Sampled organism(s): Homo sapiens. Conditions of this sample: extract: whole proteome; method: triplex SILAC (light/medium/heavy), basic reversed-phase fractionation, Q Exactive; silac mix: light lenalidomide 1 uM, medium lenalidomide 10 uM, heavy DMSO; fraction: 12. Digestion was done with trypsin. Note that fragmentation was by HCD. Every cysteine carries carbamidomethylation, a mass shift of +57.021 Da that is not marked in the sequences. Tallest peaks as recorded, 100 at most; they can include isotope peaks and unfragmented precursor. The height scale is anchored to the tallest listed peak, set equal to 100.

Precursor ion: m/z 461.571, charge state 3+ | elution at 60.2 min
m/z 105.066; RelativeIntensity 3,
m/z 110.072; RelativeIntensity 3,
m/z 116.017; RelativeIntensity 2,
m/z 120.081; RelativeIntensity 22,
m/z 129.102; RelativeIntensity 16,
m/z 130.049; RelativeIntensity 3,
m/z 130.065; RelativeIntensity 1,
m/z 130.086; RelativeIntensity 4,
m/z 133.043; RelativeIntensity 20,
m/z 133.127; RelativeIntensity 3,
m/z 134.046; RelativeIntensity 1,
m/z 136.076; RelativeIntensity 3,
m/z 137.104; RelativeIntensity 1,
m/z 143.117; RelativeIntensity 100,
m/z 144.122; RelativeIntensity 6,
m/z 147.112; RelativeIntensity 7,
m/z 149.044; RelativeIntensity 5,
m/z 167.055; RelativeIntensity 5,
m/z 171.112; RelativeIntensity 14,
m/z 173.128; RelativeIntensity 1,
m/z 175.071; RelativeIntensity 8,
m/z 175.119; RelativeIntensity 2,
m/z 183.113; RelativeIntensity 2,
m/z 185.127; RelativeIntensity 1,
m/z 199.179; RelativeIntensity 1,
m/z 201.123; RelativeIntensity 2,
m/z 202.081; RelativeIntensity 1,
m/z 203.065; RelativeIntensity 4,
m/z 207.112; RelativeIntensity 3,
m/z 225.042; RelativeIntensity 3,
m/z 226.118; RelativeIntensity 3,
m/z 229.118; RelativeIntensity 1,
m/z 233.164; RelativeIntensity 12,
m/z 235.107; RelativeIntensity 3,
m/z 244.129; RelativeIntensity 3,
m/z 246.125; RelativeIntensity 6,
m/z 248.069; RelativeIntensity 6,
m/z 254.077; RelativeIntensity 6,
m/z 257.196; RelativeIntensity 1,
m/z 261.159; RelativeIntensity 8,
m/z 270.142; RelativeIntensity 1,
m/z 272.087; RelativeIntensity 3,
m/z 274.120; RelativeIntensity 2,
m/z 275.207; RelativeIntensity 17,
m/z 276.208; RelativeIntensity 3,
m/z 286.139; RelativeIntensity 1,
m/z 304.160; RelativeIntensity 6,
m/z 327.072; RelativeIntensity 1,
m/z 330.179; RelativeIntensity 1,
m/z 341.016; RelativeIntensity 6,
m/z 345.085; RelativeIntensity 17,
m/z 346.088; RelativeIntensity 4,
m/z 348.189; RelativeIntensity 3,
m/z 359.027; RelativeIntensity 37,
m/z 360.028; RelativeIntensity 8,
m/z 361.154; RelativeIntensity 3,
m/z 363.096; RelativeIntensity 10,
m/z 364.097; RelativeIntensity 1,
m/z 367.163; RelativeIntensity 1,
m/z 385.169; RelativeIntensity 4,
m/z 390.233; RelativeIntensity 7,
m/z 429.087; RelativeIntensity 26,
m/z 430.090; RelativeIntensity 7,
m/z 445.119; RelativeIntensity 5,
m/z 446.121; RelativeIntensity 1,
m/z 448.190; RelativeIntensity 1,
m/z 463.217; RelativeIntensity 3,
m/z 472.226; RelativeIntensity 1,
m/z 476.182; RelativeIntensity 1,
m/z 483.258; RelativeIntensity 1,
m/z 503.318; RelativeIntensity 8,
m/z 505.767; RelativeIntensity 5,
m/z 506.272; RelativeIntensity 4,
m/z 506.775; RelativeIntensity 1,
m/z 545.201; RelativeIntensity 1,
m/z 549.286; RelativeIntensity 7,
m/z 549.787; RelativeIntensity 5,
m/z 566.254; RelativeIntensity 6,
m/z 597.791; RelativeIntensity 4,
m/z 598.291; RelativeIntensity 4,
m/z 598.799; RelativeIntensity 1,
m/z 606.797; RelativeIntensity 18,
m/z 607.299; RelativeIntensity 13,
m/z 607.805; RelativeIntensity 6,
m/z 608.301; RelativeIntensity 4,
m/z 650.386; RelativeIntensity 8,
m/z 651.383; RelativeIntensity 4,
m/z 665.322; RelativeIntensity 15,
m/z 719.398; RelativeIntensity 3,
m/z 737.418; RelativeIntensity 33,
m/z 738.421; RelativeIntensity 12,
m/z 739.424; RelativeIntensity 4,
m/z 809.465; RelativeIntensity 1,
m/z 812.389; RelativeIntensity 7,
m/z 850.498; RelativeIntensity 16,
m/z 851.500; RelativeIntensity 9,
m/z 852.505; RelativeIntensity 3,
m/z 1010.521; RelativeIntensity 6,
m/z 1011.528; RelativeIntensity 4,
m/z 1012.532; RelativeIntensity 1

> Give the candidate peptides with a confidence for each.
GLDSCLSFLDKK (prob. 99%)

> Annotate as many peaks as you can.
imm. F = 120.081, y1-H2O = 129.102, y1-NH3 = 130.086, imm. C(cam) = 133.043, imm. C(cam)+i = 134.046, a2 = 143.117, a2+i = 144.122, y1 = 147.112, b2 = 171.112, int LS-CO = 173.128, int DS-CO = 175.071, int LS-H2O = 183.113, int LS = 201.123, int DS = 203.065, int SF-CO = 207.112, int LD = 229.118, int FL-CO = 233.164, int SF = 235.107, int DK = 244.129, int CL-CO = 246.125, int SC = 248.069, y2-H2O = 257.196, int FL = 261.159, int CL = 274.120, y2 = 275.207, y2+i = 276.208, b3 = 286.139, int LSF-H2O = 330.179, int DSC-H2O = 345.085, int DSC-H2O+i = 346.088, int LSF = 348.189, int SCL = 361.154, int DSC = 363.096, int DSC+i = 364.097, y3 = 390.233, int SFLD = 463.217, int LDSC = 476.182, y4 = 503.318, y8^2 = 505.767, y8^2+i = 506.272, y8^2+2i = 506.775, y9^2 = 549.286, y9^2+i = 549.787, y10-H2O^2 = 597.791, y10-NH3^2 = 598.291, y10^2 = 606.797, y10^2+i = 607.299, y10^2+2i = 607.805, y10^2+3i = 608.301, y5 = 650.386, y5+i = 651.383, y6-H2O = 719.398, y6 = 737.418, y6+i = 738.421, y6+2i = 739.424, y7 = 850.498, y7+i = 851.500, y7+2i = 852.505, y8 = 1010.521, y8+i = 1011.528, y8+2i = 1012.532